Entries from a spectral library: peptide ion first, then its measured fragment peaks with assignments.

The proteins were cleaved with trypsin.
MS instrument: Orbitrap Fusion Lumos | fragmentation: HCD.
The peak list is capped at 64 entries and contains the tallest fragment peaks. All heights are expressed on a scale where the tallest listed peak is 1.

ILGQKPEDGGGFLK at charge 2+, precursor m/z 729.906
120.081 <0.551> F immonium,
129.103 <0.981> y1-18,
130.065 <1.000>,
130.087 <0.183> y1-17,
136.076 <0.977>,
147.113 <0.295> y1,
159.092 <0.325>,
169.061 <0.075>,
170.060 <0.333>,
171.113 <0.067>,
173.129 <0.094>,
175.119 <0.085>,
178.174 <0.130>,
185.129 <0.100>,
185.165 <0.072>,
186.078 <0.053>,
186.088 <0.127>,
187.144 <0.053>,
199.181 <0.245> a2,
201.123 <0.087>,
214.087 <0.094>,
215.139 <0.054>,
216.098 <0.057>,
227.103 <0.072>,
227.176 <0.193> b2,
228.135 <0.071>,
233.165 <0.141>,
239.151 <0.098>,
240.135 <0.230>,
242.187 <0.057> y2-18,
249.160 <0.131>,
260.197 <0.146> y2,
261.160 <0.064>,
276.102 <0.164>,
277.156 <0.064>,
288.204 <0.204>,
297.156 <0.118>,
299.141 <0.081>,
299.172 <0.165> internal-LGQ,
301.224 <0.081>,
327.133 <0.059>,
342.130 <0.098> internal-PED,
518.257 <0.059> b11-17^2+,
524.278 <0.060> y10^2+,
578.332 <0.182> y6,
616.817 <0.064> y12^2+,
632.269 <0.093>,
642.252 <0.054>,
660.260 <0.102>,
673.361 <0.087> y13^2+,
693.356 <0.109> y7,
706.427 <0.063>,
732.391 <0.214>,
745.354 <0.078>,
773.347 <0.094>,
821.470 <0.079>,
888.487 <0.062>,
890.438 <0.073>,
901.443 <0.096> y9-18,
919.454 <0.976> y9,
1047.550 <0.390> y10,
1103.580 <0.071>,
1199.606 <0.065> b12,
1232.630 <0.130> y12
Match confidence: 99%

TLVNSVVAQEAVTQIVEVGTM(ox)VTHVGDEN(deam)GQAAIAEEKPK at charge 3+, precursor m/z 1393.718
126.055 <0.077>,
129.103 <0.188> y1-18,
136.076 <0.081>,
138.055 <0.328>,
168.066 <0.150>,
178.178 <0.237>,
186.077 <0.102>,
187.144 <0.400> a2,
202.082 <0.102> internal-NS,
204.087 <0.303>,
214.119 <0.120> internal-VN,
215.139 <0.531> b2,
238.142 <0.099>,
240.135 <0.118>,
244.166 <0.184> y2,
269.186 <0.076>,
283.141 <0.250> internal-VNS-18,
301.151 <0.273> internal-VNS,
314.208 <0.196> b3,
329.146 <0.098> internal-AQE,
343.198 <0.077> internal-TQI,
366.140 <0.086>,
372.261 <0.212> y3,
382.209 <0.140>,
383.231 <0.125>,
398.205 <0.080>,
400.220 <0.181> internal-VNSV,
428.215 <0.077> internal-VAQE,
428.251 <0.133> b4,
479.262 <0.173>,
480.248 <0.081>,
482.299 <0.133>,
497.273 <0.268> b5-18,
499.251 <0.169>,
501.304 <0.181> y4,
513.305 <0.078>,
515.284 <0.223> b5,
578.330 <0.153>,
579.315 <0.100>,
596.342 <0.312> b6-18,
597.336 <0.101>,
598.321 <0.118>,
614.353 <0.184> b6,
630.346 <0.108> y5,
695.410 <0.082> b7-18,
696.396 <0.095> b7-17,
701.383 <0.273> y6,
814.464 <0.106> y7,
885.505 <0.092> y8,
940.515 <0.100>,
1141.622 <1.000> y11,
1199.579 <0.076> y23^2+,
1256.654 <0.193> y12,
1314.135 <0.079>,
1385.694 <0.281> y13,
1452.745 <0.087>,
1453.228 <0.087> b28-18^2+,
1484.732 <0.117> y28^2+,
1557.735 <0.319> y15,
1656.815 <0.133> y16,
1734.355 <0.167>,
1751.901 <0.126>,
1793.874 <0.115> y17,
1895.905 <0.087>
Match confidence: 98%

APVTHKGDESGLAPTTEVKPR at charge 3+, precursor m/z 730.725
126.055 <0.110>,
127.039 <0.040>,
129.103 <0.175>,
130.087 <0.032>,
138.055 <0.218>,
141.102 <0.088> a2,
145.050 <0.034>,
147.113 <0.036>,
168.066 <0.097>,
169.097 <0.093> b2,
171.113 <0.061> internal-GL,
175.119 <0.063> y1,
178.173 <0.246>,
178.183 <0.198>,
186.076 <0.061>,
199.108 <0.051> internal-PT,
204.087 <0.233>,
218.151 <0.041>,
240.135 <0.042> internal-SGL-18,
258.145 <0.058> internal-SGL,
272.172 <0.082> y2,
400.267 <0.044> y3,
406.736 <0.031> y7-18^2+,
415.742 <0.050> y7^2+,
429.197 <0.036> internal-PTTE,
464.267 <0.345> y8^2+,
478.279 <0.031>,
499.336 <0.131> y4,
499.785 <0.058> y9^2+,
504.742 <0.033>,
540.262 <0.069> b11^2+,
547.788 <0.034>,
561.285 <0.061>,
582.804 <0.144>,
587.798 <0.035> b12-18^2+,
596.801 <0.124> b12^2+,
618.324 <0.071>,
628.377 <0.088> y5,
632.822 <0.049>,
634.368 <0.040> b6,
743.395 <0.053>,
751.900 <0.605>,
758.369 <0.047>,
806.417 <0.039> b8,
830.475 <0.213> y7,
853.439 <0.200>,
895.425 <0.041>,
909.517 <0.081> y8-18,
911.496 <0.033>,
925.438 <0.039>,
927.526 <1.000> y8,
934.467 <0.157>,
996.481 <0.063>,
998.564 <0.204> y9,
1015.499 <0.102>,
1024.511 <0.032>,
1079.513 <0.078> b11,
1164.600 <0.035> a12,
1169.676 <0.036>,
1192.590 <0.105> b12,
1193.609 <0.097>,
1235.642 <0.033> a13,
1236.646 <0.045> a13 isotope,
1263.634 <0.189> b13
Match confidence: 99%